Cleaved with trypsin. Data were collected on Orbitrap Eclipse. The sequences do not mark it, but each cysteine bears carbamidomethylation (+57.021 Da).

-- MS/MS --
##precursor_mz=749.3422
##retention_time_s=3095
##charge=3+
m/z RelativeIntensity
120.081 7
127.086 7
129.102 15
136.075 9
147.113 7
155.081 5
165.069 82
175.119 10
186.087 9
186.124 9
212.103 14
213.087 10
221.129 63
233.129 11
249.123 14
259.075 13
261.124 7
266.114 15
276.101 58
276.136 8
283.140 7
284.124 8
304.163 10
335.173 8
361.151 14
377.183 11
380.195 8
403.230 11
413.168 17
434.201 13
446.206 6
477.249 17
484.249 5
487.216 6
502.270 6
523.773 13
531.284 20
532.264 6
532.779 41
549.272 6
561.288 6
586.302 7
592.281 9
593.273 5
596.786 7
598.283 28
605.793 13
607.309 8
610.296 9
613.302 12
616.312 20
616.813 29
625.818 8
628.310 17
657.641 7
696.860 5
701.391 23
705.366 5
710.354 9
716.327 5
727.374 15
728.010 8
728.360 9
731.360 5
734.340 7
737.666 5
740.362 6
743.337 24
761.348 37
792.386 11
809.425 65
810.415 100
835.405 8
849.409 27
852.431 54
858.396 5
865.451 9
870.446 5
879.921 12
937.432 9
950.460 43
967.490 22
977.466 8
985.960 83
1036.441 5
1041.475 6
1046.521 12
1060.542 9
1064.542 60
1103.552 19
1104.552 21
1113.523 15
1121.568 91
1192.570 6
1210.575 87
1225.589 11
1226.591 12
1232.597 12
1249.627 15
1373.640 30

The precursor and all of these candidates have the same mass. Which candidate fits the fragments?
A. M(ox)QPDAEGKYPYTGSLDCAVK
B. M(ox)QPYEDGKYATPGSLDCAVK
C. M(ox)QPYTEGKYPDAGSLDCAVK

M(ox)QPDAEGKYPYTGSLDCAVK, option A. Matched b and y ions: 16 for A, 9 for B and 9 for C.

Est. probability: 99%
Labelled peaks: 129.102 is y1-H2O+, 136.075 is imm Y, 147.113 is y1+, 212.103 is b2-CH4SO+, 259.075 is b2-NH3+, 276.101 is b2+, 284.124 is int. PDA, 413.168 is int. PDAE, 477.249 is y4+, 592.281 is y5+, 596.786 is y11-H2O++, 598.283 is int. PDAEGK, 605.793 is y11++, 657.641 is y18+++, 705.366 is y6+, 728.010 is prec-CH4SO+++, 743.337 is prec-H2O+++, 792.386 is y7+, 835.405 is y15-H2O++, 849.409 is y8+, 879.921 is y16++, 937.432 is y17++, 950.460 is y9+, 985.960 is y18++, 1036.441 is b9+, 1041.475 is y19-NH3++, 1113.523 is y10+, 1192.570 is y11-H2O+, 1210.575 is y11+, 1373.640 is y12+